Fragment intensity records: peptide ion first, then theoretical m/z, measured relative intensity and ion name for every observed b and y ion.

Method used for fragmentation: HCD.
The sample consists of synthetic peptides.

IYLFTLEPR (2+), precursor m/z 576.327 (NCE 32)
m=875.499 h=1000 <y7>
m=277.155 h=860 <b2>
m=762.414 h=860 <y6>
m=615.346 h=540 <y5>
m=272.172 h=480 <y2>
m=1038.562 h=190 <y8>
m=514.298 h=160 <y4>
m=390.239 h=120 <b3>
m=401.214 h=70 <y3>
m=175.119 h=30 <y1>
m=381.711 h=10 <y6 2+>

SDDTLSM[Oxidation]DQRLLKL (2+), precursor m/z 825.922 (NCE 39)
m=770.525 h=1000 <y6>
m=203.066 h=903 <b2>
m=318.093 h=828 <b3>
m=419.141 h=731 <b4>
m=260.197 h=484 <y2>
m=885.552 h=215 <y7>
m=1119.619 h=172 <y9>
m=642.466 h=108 <y5>
m=1165.479 h=75 <b10>
m=373.281 h=54 <y3>
m=532.225 h=54 <b5>
m=583.243 h=43 <b10 2+>
m=1032.587 h=43 <y8>
m=132.102 h=32 <y1>
m=486.365 h=32 <y4>
m=1232.703 h=32 <y10>
m=1278.563 h=32 <b11>
m=560.313 h=21 <y9 2+>
m=619.257 h=21 <b6>
m=1391.647 h=21 <b12>

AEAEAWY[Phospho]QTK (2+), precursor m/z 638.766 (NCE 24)
m=876.365 h=1000 <y6>
m=201.087 h=830 <b2>
m=805.328 h=760 <y5>
m=1076.445 h=740 <y8>
m=538.726 h=490 <y8 2+>
m=272.124 h=480 <b3>
m=619.249 h=390 <y4>
m=1005.408 h=380 <y7>
m=401.167 h=250 <b4>
m=472.204 h=170 <b5>
m=438.686 h=120 <y6 2+>
m=658.283 h=110 <b6>
m=147.113 h=70 <y1>
m=376.219 h=70 <y3>
m=603.247 h=70 <y9 2+>
m=248.160 h=40 <y2>
m=503.208 h=40 <y7 2+>
m=1130.419 h=40 <b9>
m=403.168 h=30 <y5 2+>
m=901.313 h=30 <b7>
m=1029.371 h=10 <b8>

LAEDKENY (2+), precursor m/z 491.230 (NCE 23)
m=797.331 h=1000 <y6>
m=185.128 h=760 <b2>
m=868.368 h=360 <y7>
m=668.289 h=190 <y5>
m=182.081 h=170 <y1>
m=800.378 h=130 <b7>
m=314.171 h=110 <b3>
m=553.262 h=100 <y4>
m=400.693 h=40 <b7 2+>
m=434.688 h=30 <y7 2+>
m=296.124 h=20 <y2>
m=429.198 h=20 <b4>
m=686.336 h=20 <b6>
m=557.293 h=10 <b5>

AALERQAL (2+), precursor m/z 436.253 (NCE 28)
m=729.425 h=1000 <y6>
m=616.341 h=640 <y5>
m=143.081 h=270 <b2>
m=487.299 h=210 <y4>
m=800.462 h=200 <y7>
m=740.405 h=170 <b7>
m=132.102 h=160 <y1>
m=365.216 h=160 <y6 2+>
m=669.368 h=150 <b6>
m=203.139 h=60 <y2>
m=256.166 h=50 <b3>
m=335.188 h=40 <b6 2+>
m=541.309 h=40 <b5>
m=370.706 h=30 <b7 2+>
m=400.735 h=30 <y7 2+>

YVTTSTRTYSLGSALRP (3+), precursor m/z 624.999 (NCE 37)
m=805.928 h=1000 <y15 2+>
m=755.405 h=210 <y14 2+>
m=600.346 h=180 <y6>
m=263.139 h=160 <b2>
m=704.881 h=140 <y13 2+>
m=855.463 h=120 <y16 2+>
m=800.462 h=70 <y8>
m=116.071 h=60 <y1>
m=1064.573 h=60 <y10>
m=661.365 h=50 <y12 2+>
m=713.430 h=50 <y7>
m=963.526 h=40 <y9>
m=385.256 h=30 <y3>
m=456.293 h=30 <y4>
m=543.325 h=30 <y5>
m=272.172 h=20 <y2>
m=364.187 h=20 <b3>
m=610.841 h=20 <y11 2+>

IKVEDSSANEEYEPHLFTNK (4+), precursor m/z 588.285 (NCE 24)
m=574.790 h=1000 <y9 2+>
m=639.312 h=720 <y10 2+>
m=760.854 h=660 <y12 2+>
m=428.737 h=610 <y7 2+>
m=703.833 h=540 <y11 2+>
m=856.468 h=400 <y7>
m=759.388 h=390 <b7>
m=830.425 h=380 <b8>
m=507.572 h=170 <y12 3+>
m=944.468 h=150 <b9>
m=242.186 h=130 <b2>
m=537.259 h=130 <b10 2+>
m=672.356 h=130 <b6>
m=796.373 h=130 <y13 2+>
m=472.738 h=120 <b9 2+>
m=493.259 h=120 <y8 2+>
m=509.272 h=120 <y4>
m=585.324 h=120 <b5>
m=622.356 h=80 <y5>
m=470.297 h=70 <b4>
m=985.510 h=70 <y8>
m=1148.573 h=70 <y9>
m=415.716 h=50 <b8 2+>
m=531.251 h=50 <y13 3+>
m=380.198 h=40 <b7 2+>
m=601.780 h=40 <b11 2+>
m=746.350 h=40 <y19 3+>
m=1073.511 h=40 <b10>
m=1277.616 h=40 <y10>
m=147.113 h=30 <y1>
m=261.156 h=30 <y2>
m=336.682 h=30 <b6 2+>
m=341.255 h=30 <b3>
m=362.203 h=30 <y3>
m=383.529 h=30 <y9 3+>
m=735.343 h=30 <b19 3+>
m=839.889 h=30 <y14 2+>
m=131.081 h=20 <y2 2+>
m=560.262 h=20 <y14 3+>
m=703.652 h=20 <y18 3+>
m=940.919 h=20 <y16 2+>
m=469.558 h=10 <y11 3+>

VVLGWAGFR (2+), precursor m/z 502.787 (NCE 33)
m=806.431 h=1000 <y7>
m=693.347 h=630 <y6>
m=199.144 h=520 <b2>
m=450.246 h=180 <y4>
m=636.325 h=160 <y5>
m=379.209 h=90 <y3>
m=905.499 h=70 <y8>
m=175.119 h=40 <y1>
m=318.666 h=40 <y5 2+>
m=312.228 h=30 <b3>
m=403.719 h=30 <y7 2+>
m=369.250 h=20 <b4>
m=322.187 h=10 <y2>

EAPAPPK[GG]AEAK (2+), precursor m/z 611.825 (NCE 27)
m=511.785 h=1000 <y9 2+>
m=427.740 h=870 <y7 2+>
m=854.473 h=720 <y7>
m=1022.563 h=130 <y9>
m=757.420 h=110 <y6>
m=925.510 h=80 <y8>
m=369.177 h=70 <b4>
m=218.150 h=60 <y2>
m=201.087 h=50 <b2>
m=298.140 h=40 <b3>
m=547.304 h=40 <y10 2+>
m=463.259 h=30 <y8 2+>
m=147.113 h=20 <y1>
m=805.420 h=20 <b7>
m=876.457 h=20 <b8>

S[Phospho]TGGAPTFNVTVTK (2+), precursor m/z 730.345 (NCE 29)
m=1006.557 h=1000 <y9>
m=503.782 h=370 <y9 2+>
m=1134.615 h=220 <y11>
m=248.160 h=120 <y2>
m=383.096 h=90 <b4>
m=448.277 h=90 <y4>
m=808.456 h=80 <y7>
m=1077.594 h=80 <y10>
m=909.504 h=70 <y8>
m=147.113 h=60 <y1>
m=269.053 h=50 <b2>
m=539.301 h=50 <y10 2+>
m=661.388 h=50 <y6>
m=1191.637 h=50 <y12>
m=347.229 h=40 <y3>
m=547.345 h=40 <y5>
m=454.133 h=30 <b5>

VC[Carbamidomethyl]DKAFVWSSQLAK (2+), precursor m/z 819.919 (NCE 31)
m=819.436 h=1000 <y7>
m=820.402 h=830 <b7>
m=1065.573 h=600 <y9>
m=1136.610 h=330 <y10>
m=633.357 h=240 <y6>
m=574.265 h=220 <b5>
m=918.504 h=210 <y8>
m=260.106 h=180 <b2>
m=770.385 h=180 <y13 2+>
m=721.334 h=160 <b6>
m=1379.732 h=140 <y12>
m=218.150 h=130 <y2>
m=375.133 h=130 <b3>
m=147.113 h=120 <y1>
m=331.234 h=110 <y3>
m=546.325 h=80 <y5>
m=632.856 h=70 <y11 2+>
m=1006.482 h=70 <b8>
m=503.228 h=60 <b4>
m=547.260 h=60 <b9 2+>
m=690.370 h=60 <y12 2+>
m=1264.705 h=50 <y11>
m=459.293 h=30 <y4>
m=590.776 h=20 <b10 2+>
m=1093.514 h=20 <b9>
m=1308.604 h=20 <b11>

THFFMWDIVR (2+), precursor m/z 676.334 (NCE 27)
m=1113.555 h=1000 <y8>
m=239.114 h=730 <b2>
m=966.487 h=470 <y7>
m=386.182 h=340 <b3>
m=625.811 h=240 <y9 2+>
m=819.418 h=170 <y6>
m=688.378 h=120 <y5>
m=387.271 h=80 <y3>
m=533.251 h=50 <b4>
m=175.119 h=40 <y1>
m=664.291 h=40 <b5>
m=502.298 h=30 <y4>
m=965.397 h=30 <b7>
m=1078.481 h=20 <b8>
m=1177.550 h=10 <b9>